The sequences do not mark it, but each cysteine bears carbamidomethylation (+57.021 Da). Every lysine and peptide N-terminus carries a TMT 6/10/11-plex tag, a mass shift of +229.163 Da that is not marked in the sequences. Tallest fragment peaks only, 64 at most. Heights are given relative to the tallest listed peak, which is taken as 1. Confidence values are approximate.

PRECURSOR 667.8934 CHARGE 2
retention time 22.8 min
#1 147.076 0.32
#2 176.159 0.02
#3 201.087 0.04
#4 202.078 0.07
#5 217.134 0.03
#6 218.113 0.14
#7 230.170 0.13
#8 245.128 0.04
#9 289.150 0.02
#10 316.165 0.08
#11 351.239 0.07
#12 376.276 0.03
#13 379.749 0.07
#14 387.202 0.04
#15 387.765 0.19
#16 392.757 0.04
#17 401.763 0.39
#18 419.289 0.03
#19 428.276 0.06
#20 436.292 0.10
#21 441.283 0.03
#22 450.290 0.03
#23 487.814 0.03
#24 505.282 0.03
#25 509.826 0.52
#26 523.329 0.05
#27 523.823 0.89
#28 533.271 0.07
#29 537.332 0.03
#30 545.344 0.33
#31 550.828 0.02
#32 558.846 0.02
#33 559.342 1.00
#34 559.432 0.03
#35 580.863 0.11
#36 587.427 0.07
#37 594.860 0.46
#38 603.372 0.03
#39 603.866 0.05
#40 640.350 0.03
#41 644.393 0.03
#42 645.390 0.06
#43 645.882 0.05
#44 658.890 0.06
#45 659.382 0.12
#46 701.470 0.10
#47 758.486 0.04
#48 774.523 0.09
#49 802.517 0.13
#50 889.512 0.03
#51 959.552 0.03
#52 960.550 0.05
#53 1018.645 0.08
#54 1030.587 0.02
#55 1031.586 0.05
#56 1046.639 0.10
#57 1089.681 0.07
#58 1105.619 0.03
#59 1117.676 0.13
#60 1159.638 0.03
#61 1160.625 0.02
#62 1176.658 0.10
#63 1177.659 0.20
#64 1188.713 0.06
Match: KNTPFAAQ
Match confidence: secure
Also possible: none found
Modifications: only the fixed ones; Matched intensity: 59%
Marked peaks: y1 = 147.08, y2-17 = 201.09, internal-PF-28 = 217.13, y2 = 218.11, whole tag = 230.17, internal-PF = 245.13, y3 = 289.15, internal-PFA = 316.17, internal-PFAA = 387.20, b4-18^2 = 441.28, b4^2 = 450.29, b5^2 = 523.82, y5 = 533.27, b6-17^2 = 550.83, b6^2 = 559.34, a1 = 559.43, b1 = 587.43, b7^2 = 594.86, prec-18^2 = 658.89, prec-17^2 = 659.38, b2 = 701.47, a3 = 774.52, b3 = 802.52, a5 = 1018.65, b5 = 1046.64, a6 = 1089.68, b6 = 1117.68, b7 = 1188.71

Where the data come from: organism=Chryseobacterium sp. P567. Conditions of this sample: strain: WX1; material: cells; time: 24 h; medium: doxycycline degradation medium. enzyme=trypsin. MS2 spectra: HCD, acquired on Orbitrap Exploris 480.